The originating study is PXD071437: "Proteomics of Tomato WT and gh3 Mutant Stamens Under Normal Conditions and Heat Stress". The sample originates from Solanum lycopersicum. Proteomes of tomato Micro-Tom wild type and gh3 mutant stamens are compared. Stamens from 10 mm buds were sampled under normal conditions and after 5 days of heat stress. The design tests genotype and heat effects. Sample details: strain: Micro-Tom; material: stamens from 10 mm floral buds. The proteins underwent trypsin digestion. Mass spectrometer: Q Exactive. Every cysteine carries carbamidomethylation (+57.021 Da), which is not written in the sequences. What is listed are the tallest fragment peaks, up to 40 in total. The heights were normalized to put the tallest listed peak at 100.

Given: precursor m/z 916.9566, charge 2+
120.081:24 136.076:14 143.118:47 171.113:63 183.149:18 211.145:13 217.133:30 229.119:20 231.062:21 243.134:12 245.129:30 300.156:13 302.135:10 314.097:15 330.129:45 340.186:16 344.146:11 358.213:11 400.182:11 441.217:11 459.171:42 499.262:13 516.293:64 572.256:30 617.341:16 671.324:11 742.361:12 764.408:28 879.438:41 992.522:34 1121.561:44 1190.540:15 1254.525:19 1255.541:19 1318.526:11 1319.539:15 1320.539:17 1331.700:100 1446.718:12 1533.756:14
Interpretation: GLESDPIEIDFTPPFR [high, 99%]
Modifications: none | Molecular formula: C84H125N19O27 | Calculated mass: 1831.8992 Da | Error: -0.3 ppm | Intensity explained: 66% | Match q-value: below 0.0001 | Neutral mass: 1831.899 Da | Stretches of unproven order: G1-L2, P6-I7, P13-R16
Ions assigned: imm. F (120.081), a2 (143.118), b2 (171.113), int. PI-CO (183.149), int. PI (211.145), int. PF-CO (217.133), int. ID (229.119), int. LE (243.134), int. PF (245.129), b3 (300.156), int. PIE (340.186), y4-NH3 (499.262), y4 (516.293), y5 (617.341), y6 (764.408), y7 (879.438), y8 (992.522), y9 (1121.561), y11 (1331.700), y12 (1446.718), y13 (1533.756)
Probably co-isolated: DDVELVAVNDPFISTDYM[Oxidation]TYM[Oxidation]FK, 3+, precursor 915.75. Ions: b2 (231.062), b3 (330.129), y3 (441.217), b4 (459.171), b5 (572.256), b6 (671.324), b7 (742.361), y10 (1318.526)